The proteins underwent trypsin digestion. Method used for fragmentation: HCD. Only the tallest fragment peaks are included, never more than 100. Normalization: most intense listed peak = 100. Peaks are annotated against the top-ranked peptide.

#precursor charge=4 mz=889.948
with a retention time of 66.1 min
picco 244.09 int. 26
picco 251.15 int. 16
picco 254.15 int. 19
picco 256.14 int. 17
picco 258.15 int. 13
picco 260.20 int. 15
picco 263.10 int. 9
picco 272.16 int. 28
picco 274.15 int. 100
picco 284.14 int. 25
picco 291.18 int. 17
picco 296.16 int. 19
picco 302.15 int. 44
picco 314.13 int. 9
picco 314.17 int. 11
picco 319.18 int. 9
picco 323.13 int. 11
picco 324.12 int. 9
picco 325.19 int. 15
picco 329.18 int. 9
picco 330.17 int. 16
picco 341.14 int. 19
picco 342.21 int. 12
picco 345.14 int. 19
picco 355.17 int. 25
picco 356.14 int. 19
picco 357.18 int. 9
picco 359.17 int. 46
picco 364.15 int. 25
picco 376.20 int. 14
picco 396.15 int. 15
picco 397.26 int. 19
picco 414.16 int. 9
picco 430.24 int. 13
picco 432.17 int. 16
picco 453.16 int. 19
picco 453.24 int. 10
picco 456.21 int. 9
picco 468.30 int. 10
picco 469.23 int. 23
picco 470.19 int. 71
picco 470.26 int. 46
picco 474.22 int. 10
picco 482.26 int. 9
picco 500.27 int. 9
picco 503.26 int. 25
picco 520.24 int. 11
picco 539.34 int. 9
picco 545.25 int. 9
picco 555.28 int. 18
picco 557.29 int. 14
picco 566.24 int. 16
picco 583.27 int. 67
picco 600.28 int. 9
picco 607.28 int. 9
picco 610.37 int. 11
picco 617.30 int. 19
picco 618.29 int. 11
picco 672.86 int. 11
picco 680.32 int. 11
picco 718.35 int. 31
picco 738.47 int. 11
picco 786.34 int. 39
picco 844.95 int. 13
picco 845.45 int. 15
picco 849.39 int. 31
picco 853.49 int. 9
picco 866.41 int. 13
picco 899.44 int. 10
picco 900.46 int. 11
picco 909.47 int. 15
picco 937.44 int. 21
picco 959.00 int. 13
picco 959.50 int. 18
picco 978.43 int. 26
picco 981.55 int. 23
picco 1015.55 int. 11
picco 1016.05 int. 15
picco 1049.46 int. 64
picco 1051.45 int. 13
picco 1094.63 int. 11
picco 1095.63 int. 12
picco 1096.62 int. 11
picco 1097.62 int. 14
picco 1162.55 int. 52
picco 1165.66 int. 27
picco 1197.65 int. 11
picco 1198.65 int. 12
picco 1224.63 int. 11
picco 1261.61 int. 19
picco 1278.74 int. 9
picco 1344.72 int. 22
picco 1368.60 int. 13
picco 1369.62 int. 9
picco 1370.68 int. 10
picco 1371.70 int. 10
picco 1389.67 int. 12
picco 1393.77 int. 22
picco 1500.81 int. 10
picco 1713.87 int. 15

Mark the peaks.
y2	260.20
y3	397.26
y4	468.30
y5	539.34
y6	610.37
y7	738.47
y8	853.49
y10	1096.62
y11	1197.65
y12	1344.72
y12^2	672.86
y14	1500.81
y16^2	844.95
y17^2	909.47
y18^2	959.00
b3	341.14
b4	470.19
b5	583.27
b6	680.32
b7	866.41
y17-H2O^2	900.46
b3-H2O	323.13
b3-NH3	324.12
b4-NH3	453.16
b5-NH3	566.24
b7-NH3	849.39
a5	555.28
int. GAD	244.09
int. TGV	258.15
int. PEE	356.14
int. FTD	364.15
int. PEEI	469.23
y16^2 iso1	845.45
y18^2 iso1	959.50
y10 iso1	1097.62
y11 iso1	1198.65

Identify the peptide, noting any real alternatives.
{"NPEEIPWGEVGADFVVESTGVFTDKDKAAAHLK": "confident, 99%"}